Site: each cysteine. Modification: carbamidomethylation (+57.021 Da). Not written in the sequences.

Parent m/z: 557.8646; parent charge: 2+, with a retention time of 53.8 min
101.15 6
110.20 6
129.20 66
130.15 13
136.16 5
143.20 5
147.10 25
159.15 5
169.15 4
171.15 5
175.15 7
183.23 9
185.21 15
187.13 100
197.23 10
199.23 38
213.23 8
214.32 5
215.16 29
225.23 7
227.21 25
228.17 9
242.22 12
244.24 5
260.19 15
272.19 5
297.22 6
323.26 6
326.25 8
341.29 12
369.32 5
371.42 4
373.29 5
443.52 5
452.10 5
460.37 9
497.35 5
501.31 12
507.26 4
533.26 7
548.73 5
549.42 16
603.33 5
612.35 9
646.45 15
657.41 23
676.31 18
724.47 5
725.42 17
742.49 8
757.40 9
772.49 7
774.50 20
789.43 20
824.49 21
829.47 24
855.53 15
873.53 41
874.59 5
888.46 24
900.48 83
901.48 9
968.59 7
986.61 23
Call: KLVQSVSLLK 99%
Mods: none
Elemental formula: C51H95N13O14
Calculated mass: 1113.7121 Da
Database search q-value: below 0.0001
Neutral mass: 1113.715 Da
Fragment annotation:
y1-H2O 129.20
y8 873.53
y1 147.10
y9 986.61
y7 774.50
b7-NH3 725.42
y6 646.45
b8 855.53
y2 260.19
b2 242.22
b3 341.29
y7-NH3 757.40
y4 460.37
b7 742.49
b2-NH3 225.23
b3-H2O 323.26
a1 101.15
y8 isotope 874.59
y3 373.29
b7-H2O 724.47

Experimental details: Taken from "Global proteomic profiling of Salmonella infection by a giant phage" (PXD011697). Source species: Salmonella phage SPN3US. Recorded for this sample: material: cells; medium: M9CA medium with glucose. Proteins were subjected to digestion with trypsin. Measurements were performed with Orbitrap Fusion Lumos as the instrument. Low-resolution MS/MS; allow 0.5 m/z on fragment masses.